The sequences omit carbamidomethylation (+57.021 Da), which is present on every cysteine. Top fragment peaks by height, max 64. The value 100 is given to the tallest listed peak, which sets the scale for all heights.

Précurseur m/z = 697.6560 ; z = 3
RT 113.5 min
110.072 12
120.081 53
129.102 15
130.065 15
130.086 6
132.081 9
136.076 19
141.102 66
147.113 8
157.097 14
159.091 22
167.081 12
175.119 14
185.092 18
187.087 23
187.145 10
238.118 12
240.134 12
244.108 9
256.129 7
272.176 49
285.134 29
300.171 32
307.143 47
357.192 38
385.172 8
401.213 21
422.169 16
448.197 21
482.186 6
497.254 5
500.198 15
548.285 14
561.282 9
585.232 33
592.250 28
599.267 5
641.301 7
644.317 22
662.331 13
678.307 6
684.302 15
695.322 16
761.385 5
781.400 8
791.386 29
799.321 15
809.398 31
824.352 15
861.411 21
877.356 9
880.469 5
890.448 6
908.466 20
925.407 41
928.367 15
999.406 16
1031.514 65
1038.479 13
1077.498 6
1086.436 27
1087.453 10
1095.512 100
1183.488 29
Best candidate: FHYLTFVPSAEDVYDCK (0.99)
Modified residues: only the fixed ones
Calculated mass: 2089.9455 Da
Precursor mass error: +0.3 ppm
Intensity explained: 51%
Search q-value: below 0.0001
From protein: H2-O alpha (H2-Oa, Q9QWV1)
Neutral mass: 2089.946 Da
Stretches of unproven order: F1-H2
Assigned peaks:
110.072 12 = Imm-H
120.081 53 = Imm-F
129.102 15 = y_1-18
130.065 15 = n/a
130.086 6 = y_1-17
132.081 9 = n/a
136.076 19 = Imm-Y
141.102 66 = n/a
147.113 8 = y_1
157.097 14 = internal PS-28
159.091 22 = n/a
167.081 12 = internal PS-18
175.119 14 = n/a
185.092 18 = internal PS
187.087 23 = n/a
187.145 10 = n/a
238.118 12 = internal PSA-18
240.134 12 = n/a
244.108 9 = n/a
256.129 7 = internal PSA
272.176 49 = n/a
285.134 29 = b_2
300.171 32 = n/a
307.143 47 = y_2
357.192 38 = n/a
385.172 8 = internal PSAE
401.213 21 = n/a
422.169 16 = y_3
448.197 21 = b_3
482.186 6 = n/a
497.254 5 = n/a
500.198 15 = internal PSAED
548.285 14 = n/a
561.282 9 = b_4
585.232 33 = y_4
592.250 28 = y_10^2
599.267 5 = internal PSAEDV
641.301 7 = n/a
644.317 22 = b_5-18
662.331 13 = b_5
678.307 6 = n/a
684.302 15 = y_5
695.322 16 = b_12-18^2
761.385 5 = n/a
781.400 8 = a_6
791.386 29 = b_6-18
799.321 15 = y_6
809.398 31 = b_6
824.352 15 = n/a
861.411 21 = n/a
877.356 9 = n/a
880.469 5 = a_7
890.448 6 = b_7-18
908.466 20 = b_7
925.407 41 = n/a
928.367 15 = y_7
999.406 16 = y_8
1031.514 65 = n/a
1038.479 13 = n/a
1077.498 6 = n/a
1086.436 27 = y_9
1087.453 10 = n/a
1095.512 100 = n/a
1183.488 29 = y_10
Probable second peptide in the scan: LWGLTEM(+15.99)FPER (2+), giving y_1 175.119, b_2 300.171, b_3 357.192, y_3 401.213, y_4 548.285, y_7 925.407, y_9 1095.512

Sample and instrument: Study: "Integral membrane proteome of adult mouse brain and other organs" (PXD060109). Sample organism: Mus musculus. Recorded for this sample: genotype: wild type; material: spleen; extract: integral membrane fraction (carbonate-extracted); time: adult. Proteolysis: trypsin.